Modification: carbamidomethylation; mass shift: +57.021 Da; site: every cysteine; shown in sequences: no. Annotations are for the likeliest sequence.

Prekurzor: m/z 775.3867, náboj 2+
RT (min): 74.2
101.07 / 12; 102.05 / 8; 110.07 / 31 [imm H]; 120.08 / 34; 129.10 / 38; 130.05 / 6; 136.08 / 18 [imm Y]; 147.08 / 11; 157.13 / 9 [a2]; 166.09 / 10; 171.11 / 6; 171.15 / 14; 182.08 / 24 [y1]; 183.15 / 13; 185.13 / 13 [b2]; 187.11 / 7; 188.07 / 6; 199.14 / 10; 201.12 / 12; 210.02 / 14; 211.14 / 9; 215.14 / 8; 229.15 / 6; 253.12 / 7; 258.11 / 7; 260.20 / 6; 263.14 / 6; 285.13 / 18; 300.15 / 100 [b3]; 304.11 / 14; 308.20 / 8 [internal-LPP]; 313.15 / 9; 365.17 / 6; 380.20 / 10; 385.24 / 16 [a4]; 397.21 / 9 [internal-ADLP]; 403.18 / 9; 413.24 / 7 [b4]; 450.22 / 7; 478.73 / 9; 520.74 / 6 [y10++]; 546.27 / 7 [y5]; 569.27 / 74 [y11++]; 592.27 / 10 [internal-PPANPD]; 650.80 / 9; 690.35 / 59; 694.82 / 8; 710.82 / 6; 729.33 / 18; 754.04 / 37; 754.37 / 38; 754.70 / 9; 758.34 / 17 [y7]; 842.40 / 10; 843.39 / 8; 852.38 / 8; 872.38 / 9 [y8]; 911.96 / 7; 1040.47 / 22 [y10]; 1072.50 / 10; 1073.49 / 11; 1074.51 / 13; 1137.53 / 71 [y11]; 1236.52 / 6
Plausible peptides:
  IADLPPANPDHIGGY: 0.99
Mods: none | Error: +1.0 ppm | Intensity explained: 43% | Bond coverage: 8 of 14 | From protein: Electrogenic aspartate/glutamate antiporter SLC25A12, mitochondrial (SLC25A12, O75746) | Residues: 625-639 | Organism: Homo sapiens

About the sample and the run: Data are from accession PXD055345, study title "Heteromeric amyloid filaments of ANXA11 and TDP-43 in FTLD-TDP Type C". The sample was taken from Homo sapiens. Sarkosyl-insoluble filaments were extracted from cortex of individuals with FTLD-TDP Type C and analysed by chymotryptic peptide mass spectrometry. The aim was to identify the proteins that make up the filaments, including ANXA11 together with TDP-43. Runs are STAGE-tip peptide fractions from two individuals. Experimental condition: material: prefrontal cortex, sarkosyl-insoluble filament extract; clinical group: FTLD-TDP type C; extract: sarkosyl-insoluble, chymotrypsin digest; fraction: 2. The proteins were cleaved with chymotrypsin. Acquisition details: instrument Q Exactive Plus, fragmentation HCD.